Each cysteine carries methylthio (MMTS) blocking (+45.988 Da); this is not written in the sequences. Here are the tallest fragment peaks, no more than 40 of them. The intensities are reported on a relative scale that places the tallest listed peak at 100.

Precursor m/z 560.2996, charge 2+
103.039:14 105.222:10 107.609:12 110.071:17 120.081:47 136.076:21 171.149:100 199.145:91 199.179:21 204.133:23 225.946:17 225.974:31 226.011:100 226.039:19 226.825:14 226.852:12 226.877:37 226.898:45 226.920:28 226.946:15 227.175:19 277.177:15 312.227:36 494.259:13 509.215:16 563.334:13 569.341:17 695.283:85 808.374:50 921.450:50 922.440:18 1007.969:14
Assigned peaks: 171.15 (a2) | 199.15 (b2) | 199.18 (internal LL-CO) | 204.13 (y2) | 227.18 (internal LL) | 312.23 (b3) | 509.22 (y5) | 695.28 (y7) | 808.37 (y8) | 921.45 (y9)
Candidate peptides:
1. VVLLGEGCVGK (near certain, 99%)
PTMs: only the fixed ones
Formula: C48H86N12O14S2
Precursor error: +1.7 ppm
Matched intensity: 48%
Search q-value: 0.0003
Source protein: Ras-related protein Rab-21 (RAB21, Q9UL25)

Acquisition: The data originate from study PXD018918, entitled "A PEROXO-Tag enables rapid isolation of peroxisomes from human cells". The sample is from Homo sapiens. Sample conditions: strain: HEK293T; material: peroxisome immunoprecipitate; extract: anti-HA immunoprecipitation (PEROXO-IP); pool: Control-PEROXO and HA-PEROXO cells combined, high pH fractionated. The protease used was trypsin. Acquisition was done on Q Exactive HF-X.